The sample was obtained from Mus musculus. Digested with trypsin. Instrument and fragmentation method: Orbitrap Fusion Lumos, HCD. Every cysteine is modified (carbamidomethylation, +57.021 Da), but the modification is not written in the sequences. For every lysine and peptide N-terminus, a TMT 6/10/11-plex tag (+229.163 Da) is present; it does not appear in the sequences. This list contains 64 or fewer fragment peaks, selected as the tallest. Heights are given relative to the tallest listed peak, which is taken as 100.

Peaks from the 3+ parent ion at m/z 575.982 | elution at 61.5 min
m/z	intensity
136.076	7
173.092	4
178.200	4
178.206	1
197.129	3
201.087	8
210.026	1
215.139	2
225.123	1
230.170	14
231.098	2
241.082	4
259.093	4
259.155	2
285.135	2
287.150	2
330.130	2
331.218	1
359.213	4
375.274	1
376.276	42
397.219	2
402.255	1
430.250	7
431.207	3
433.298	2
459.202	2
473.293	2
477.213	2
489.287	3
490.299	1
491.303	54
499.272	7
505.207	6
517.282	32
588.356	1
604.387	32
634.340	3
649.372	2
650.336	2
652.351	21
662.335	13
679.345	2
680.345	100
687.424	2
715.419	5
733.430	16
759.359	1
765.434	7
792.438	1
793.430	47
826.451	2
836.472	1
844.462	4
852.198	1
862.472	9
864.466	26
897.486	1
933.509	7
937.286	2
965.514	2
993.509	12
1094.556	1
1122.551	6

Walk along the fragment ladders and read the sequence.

Converting the precursor at m/z 575.982 (3+) to neutral mass gives 1724.924 Da.

y series (read from the C-terminus; start 19.018, water plus a proton):
y1 376.276: +357.258 = K(+229.16)
y2 491.303: +115.027 = D
y3 604.387: +113.084 = L/I
y4 733.430: +129.043 = E
y5 862.472: +129.042 = E
y6 933.509: +71.037 = A
Step from the last y ion to MH+: 792.42 = an unresolved gap

b ions in order from the N-terminus, measured from a proton (1.007):
b1 359.213: +358.206 = E with the terminal +229.16
b2 430.250: +71.037 = A
b3 517.282: +87.032 = S
b4 680.345: +163.063 = Y
b5 793.430: +113.085 = L/I
b6 864.466: +71.036 = A
b7 993.509: +129.043 = E
b8 1122.551: +129.042 = E
From the end of the b ladder to the whole peptide (MH+, less water): 585.37 = an unresolved gap

The peptide comes out as EASYIAEELDK, calculated mass 1724.924 Da. Caveat: nothing in these steps tells L from I.

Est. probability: 0.99
What each peak is:
376.276  y1 +K
491.303  y2 +D
604.387  y3 +L
733.430  y4 +E
862.472  y5 +E
933.509  y6 +A
359.213  b1 +E
430.250  b2 +A
517.282  b3 +S
680.345  b4 +Y
793.430  b5 +I
864.466  b6 +A
993.509  b7 +E
1122.551  b8 +E
473.293  y2-H2O
715.419  y4-H2O
844.462  y5-H2O
499.272  b3-H2O
662.335  b4-H2O
331.218  a1
402.255  a2
489.287  a3
652.351  a4
765.434  a5
836.472  a6
965.514  a7
1094.556  a8
173.092  internal-AE-CO
201.087  internal-AE
231.098  internal-EE-CO
241.082  internal-EE-H2O
259.093  internal-EE
330.130  internal-AEE
136.076  immonium Y
230.170  tag ion